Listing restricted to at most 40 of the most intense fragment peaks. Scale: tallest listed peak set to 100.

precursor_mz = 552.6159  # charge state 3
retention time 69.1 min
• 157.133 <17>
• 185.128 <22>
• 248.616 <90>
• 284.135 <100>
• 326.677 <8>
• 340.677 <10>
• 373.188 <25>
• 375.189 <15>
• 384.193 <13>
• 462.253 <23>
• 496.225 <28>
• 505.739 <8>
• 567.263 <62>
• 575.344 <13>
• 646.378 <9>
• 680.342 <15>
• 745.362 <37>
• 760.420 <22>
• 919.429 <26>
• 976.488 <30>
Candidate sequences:
1. RSHDALSENALSVEK (confidence 99%)
Modifications: none
Formula: C68H114N22O26
Matched intensity: 83%
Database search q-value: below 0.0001
Measured neutral mass: 1654.826 Da
Peak labels:
y4	462.253
y5	575.344
y6	646.378
y7	760.420
y9	976.488
b4	496.225
b4++	248.616
b5	567.263
b5++	284.135
b6	680.342
b6++	340.677
b7++	384.193
b9++	505.739
b7-H2O++	375.189
internal-AL-CO	157.133
internal-AL	185.128

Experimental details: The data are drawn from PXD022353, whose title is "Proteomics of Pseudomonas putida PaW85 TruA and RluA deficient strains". Species of origin: Pseudomonas putida KT2440. Sample conditions: strain: PaW85 (KT2440 isogenic); material: whole cells; genotype: rluA deletion; medium: M9 glucose + casamino acids; time: mid-log phase. Digestion protease: trypsin. Mass spectrometer: LTQ Orbitrap XL.